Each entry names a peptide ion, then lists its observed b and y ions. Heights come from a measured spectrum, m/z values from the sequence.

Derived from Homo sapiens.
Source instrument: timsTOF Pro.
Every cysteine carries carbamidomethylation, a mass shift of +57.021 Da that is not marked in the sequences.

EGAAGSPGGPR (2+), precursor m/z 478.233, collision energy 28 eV
```
(386.215,817) y4
(483.267,137) y5
(570.299,756) y6
(627.321,1000) y7
(698.358,756) y8
(769.395,252) y9
(826.417,992) y10
```

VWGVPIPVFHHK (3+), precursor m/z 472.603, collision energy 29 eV
```
(284.172,904) y2
(286.155,405) b2
(343.176,472) b3
(442.245,775) b4
(568.299,259) y4
(667.367,438) y5
(764.420,1000) y6
(877.504,635) y7
(974.557,528) y8
```

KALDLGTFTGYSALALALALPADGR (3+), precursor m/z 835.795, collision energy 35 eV
```
(515.257,1000) y5
(584.306,400) b11 2+
(628.341,410) y6
(663.340,755) b13 2+
(699.378,315) y7
(699.404,365) b7
(719.882,375) b14 2+
(751.422,265) y15 2+
(755.401,480) b15 2+
(811.943,290) b16 2+
(812.462,235) y8
(846.472,230) b8
(847.462,710) b17 2+
(883.500,475) y9
(903.991,480) y18 2+
(904.004,530) b18 2+
(939.522,350) b19 2+
(947.520,655) b9
(996.584,50) y10
(1067.621,380) y11
(1167.604,170) b11
(1325.674,500) b13
```

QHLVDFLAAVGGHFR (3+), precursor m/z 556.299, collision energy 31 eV
```
(336.682,869) y6 2+
(372.201,937) y7 2+
(379.209,846) b3
(459.246,554) y3
(516.268,246) y4
(573.289,463) y5
(593.304,497) b5
(672.358,634) y6
(673.354,628) b13 2+
(740.373,663) b6
(743.395,1000) y7
(814.432,491) y8
(853.457,149) b7
(927.516,446) y9
(995.531,63) b9
```

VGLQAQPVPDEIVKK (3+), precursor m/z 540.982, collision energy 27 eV
```
(398.240,699) b4
(469.277,284) b5
(487.360,115) y4
(597.336,1000) b6
(694.388,383) b7
(731.430,426) y6
(761.435,524) y14 2+
(793.457,295) b8
(828.483,339) y7
(1024.604,224) y9
```